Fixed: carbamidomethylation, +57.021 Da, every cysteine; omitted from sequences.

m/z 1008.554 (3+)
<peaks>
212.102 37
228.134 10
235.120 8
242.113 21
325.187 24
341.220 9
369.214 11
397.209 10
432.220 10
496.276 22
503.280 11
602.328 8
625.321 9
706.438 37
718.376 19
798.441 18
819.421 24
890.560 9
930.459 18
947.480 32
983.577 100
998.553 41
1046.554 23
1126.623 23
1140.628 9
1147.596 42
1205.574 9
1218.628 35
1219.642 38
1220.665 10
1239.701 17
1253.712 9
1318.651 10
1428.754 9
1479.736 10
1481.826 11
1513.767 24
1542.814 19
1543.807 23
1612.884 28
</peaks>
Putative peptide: ALKEENIQTLLINPNIATVQTSQGLADK with an M+1 precursor
Probability: 50%
Other contenders: ALKEENIQTLLIN(+0.98)PNIATVQTSQGLADK, probability 35%
Marked peaks for the leading candidate:
| m/z | ion |
|---|---|
| 325.19 | int(INP) |
| 341.22 | int(LIN) |
| 503.28 | y5 |
| 718.38 | y7 |
| 798.44 | b7 |
| 819.42 | y8 |
| 930.46 | y9-17 |
| 947.48 | y9 |
| 998.55 | y19^2+ |
| 1046.55 | y10 |
| 1140.63 | b10 |
| 1147.60 | y11 |
| 1218.63 | y12 |
| 1219.64 | y12 isotope |
| 1253.71 | b11 |
| 1428.75 | y14-17 |
| 1542.81 | y15 |
| 1543.81 | y15 isotope |

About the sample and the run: Sample source (organism): Homo sapiens. Experimental condition: material: colon mucosa biopsy; clinical group: rheumatoid arthritis, gastrointestinal healthy; method: label-free LC-MS/MS, Q Exactive Plus, positive DDA. Proteolytic enzyme: trypsin. Ions fragmented via HCD.